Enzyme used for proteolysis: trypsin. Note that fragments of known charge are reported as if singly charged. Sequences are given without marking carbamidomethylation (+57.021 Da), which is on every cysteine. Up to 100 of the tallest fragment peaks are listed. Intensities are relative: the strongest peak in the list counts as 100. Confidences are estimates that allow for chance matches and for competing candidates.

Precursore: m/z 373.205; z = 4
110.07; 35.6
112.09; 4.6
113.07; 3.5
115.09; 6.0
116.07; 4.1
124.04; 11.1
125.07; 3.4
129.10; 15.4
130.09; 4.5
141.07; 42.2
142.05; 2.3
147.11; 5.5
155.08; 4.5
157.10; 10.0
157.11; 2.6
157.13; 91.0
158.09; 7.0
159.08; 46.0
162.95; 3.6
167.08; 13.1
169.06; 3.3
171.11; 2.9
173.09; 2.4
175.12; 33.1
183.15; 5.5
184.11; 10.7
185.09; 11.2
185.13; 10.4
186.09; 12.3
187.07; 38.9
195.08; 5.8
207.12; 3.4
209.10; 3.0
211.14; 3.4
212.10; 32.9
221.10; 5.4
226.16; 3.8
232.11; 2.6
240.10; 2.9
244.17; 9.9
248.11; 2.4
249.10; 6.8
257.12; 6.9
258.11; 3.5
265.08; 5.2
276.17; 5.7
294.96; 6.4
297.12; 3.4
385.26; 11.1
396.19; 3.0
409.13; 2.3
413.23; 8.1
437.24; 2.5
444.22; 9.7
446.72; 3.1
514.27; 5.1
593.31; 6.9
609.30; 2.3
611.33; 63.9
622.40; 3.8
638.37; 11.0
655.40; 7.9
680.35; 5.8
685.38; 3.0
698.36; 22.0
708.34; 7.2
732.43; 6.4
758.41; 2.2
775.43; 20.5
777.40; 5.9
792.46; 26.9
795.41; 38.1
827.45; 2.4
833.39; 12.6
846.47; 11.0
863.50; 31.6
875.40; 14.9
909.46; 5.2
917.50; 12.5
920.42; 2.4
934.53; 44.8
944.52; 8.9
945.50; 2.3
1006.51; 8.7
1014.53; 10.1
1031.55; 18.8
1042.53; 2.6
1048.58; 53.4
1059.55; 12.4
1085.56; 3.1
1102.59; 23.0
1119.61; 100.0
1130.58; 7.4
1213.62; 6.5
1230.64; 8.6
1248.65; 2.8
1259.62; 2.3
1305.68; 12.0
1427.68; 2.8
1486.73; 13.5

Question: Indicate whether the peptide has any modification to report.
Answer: Negative.

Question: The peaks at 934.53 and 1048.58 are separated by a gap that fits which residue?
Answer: Gap: 114.05 | Match: asparagine (N) | Residue mass: 114.04

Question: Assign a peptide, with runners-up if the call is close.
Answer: AIGEANAAHNRPLR 99%

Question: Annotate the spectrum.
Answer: y(10) = 1119.61 | a(2) = 157.13 | y(9) = 1048.58 | internal-GE-CO = 159.08 | y(8) = 934.53 | internal-GE = 187.07 | Imm-H = 110.07 | y(1) = 175.12 | y(7) = 863.50 | y(6) = 792.46 | y(10)-NH3 = 1102.59 | y(6)-NH3 = 775.43 | y(9)-NH3 = 1031.55 | y(8)-NH3 = 917.50 | internal-AN = 186.09 | y(12) = 1305.68 | y(3) = 385.26 | y(5)-NH3 = 638.37 | y(7)-NH3 = 846.47 | b(2) = 185.13 | y(11)-H2O = 1230.64 | y(5) = 655.40 | y(1)-NH3 = 158.09 | internal-ANA = 257.12 | internal-PL-CO = 183.15 | Imm-R-NH3 = 112.09 | internal-GEA = 258.11 | internal-PL = 211.14 | internal-GE-H2O = 169.06 | internal-AH = 209.10 | internal-IG = 171.11 | internal-GEA-H2O = 240.10 | y(11) = 1248.65 | y(1)-H2O = 157.11 | b(7)-H2O = 609.30